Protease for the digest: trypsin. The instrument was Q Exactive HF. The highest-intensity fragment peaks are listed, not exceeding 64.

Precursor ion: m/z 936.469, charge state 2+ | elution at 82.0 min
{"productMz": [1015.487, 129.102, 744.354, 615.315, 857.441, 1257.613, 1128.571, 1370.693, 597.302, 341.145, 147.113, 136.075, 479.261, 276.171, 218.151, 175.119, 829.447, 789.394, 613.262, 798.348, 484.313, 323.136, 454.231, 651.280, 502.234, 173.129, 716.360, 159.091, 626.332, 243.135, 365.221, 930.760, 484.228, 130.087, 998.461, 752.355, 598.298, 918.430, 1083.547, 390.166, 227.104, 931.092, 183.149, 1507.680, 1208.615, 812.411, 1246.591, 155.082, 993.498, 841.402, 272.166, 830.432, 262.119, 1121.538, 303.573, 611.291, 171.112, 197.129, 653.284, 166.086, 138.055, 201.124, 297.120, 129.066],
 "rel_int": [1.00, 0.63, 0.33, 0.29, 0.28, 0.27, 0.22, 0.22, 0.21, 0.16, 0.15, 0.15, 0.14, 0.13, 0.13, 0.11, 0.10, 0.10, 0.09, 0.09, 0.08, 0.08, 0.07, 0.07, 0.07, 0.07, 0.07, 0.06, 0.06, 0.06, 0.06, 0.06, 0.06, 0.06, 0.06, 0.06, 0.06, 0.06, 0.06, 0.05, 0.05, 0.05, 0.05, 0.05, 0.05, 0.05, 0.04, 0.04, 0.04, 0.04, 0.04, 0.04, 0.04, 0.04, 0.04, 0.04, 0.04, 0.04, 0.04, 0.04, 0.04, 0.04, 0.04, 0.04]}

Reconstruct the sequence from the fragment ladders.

With a charge of 2+, the precursor at m/z 936.469 amounts to 1870.923 Da as a neutral molecule.

y ladder from the C-terminus, baseline water + proton = 19.018:
y1 147.113: +128.095 = K
y2 218.151: +71.038 = A
y3 365.221: +147.070 = F
y4 479.261: +114.040 = N
y5 626.332: +147.071 = F
y6 789.394: +163.062 = Y
y7 918.430: +129.036 = E
y8 1015.487: +97.057 = P
y9 1128.571: +113.084 = L/I
y10 1257.613: +129.042 = E
y11 1370.693: +113.080 = L/I
Spacing between the final y ion and MH+: 501.24 = a gap of unknown composition

The b series goes from the N-terminus, and its starting value is a proton (1.007):
b(n) 502.234: +501.227 = a gap of unknown composition
b(n) 615.315: +113.081 = L/I
b(n) 744.354: +129.039 = E
b(n) 857.441: +113.087 = L/I
b(n) 1083.547: +226.106 = perhaps E + P (order unknown)
b(n) 1246.591: +163.044 = Y

Together the steps give [501.227 Da]LELPEYFNFAK, with each open stretch written as its mass. I and L are not distinguished.

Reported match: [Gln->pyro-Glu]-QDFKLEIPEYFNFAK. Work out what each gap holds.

501.227 Da is [Gln->pyro-Glu]-QDFK, whose residues add up to 501.222.
Its calculated mass is 1870.914 Da, and the precursor gives 1870.923.

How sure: fairly confident
Identified fragments: y(8) (1015.487); y(1)-H2O (129.102); b(6) (744.354); b(5) (615.315); b(7) (857.441); y(10) (1257.613); y(9) (1128.571); y(11) (1370.693); b(5)-H2O (597.302); y(1) (147.113); Y immonium (136.075); y(4) (479.261); FK internal (276.171); y(2) (218.151); a(7) (829.447); y(6) (789.394); PEYFNF internal (798.348); KLEI internal (484.313); PEYFN internal (651.280); b(4) (502.234); a(6) (716.360); y(5) (626.332); LE internal (243.135); y(3) (365.221); b(4)-H2O (484.228); y(1)-NH3 (130.087); y(8)-NH3 (998.461); b(5)-NH3 (598.298); y(7) (918.430); b(9) (1083.547); PEY internal (390.166); PE internal (227.104); b(10) (1246.591); FN internal (262.119); y(2)-NH3 (201.124)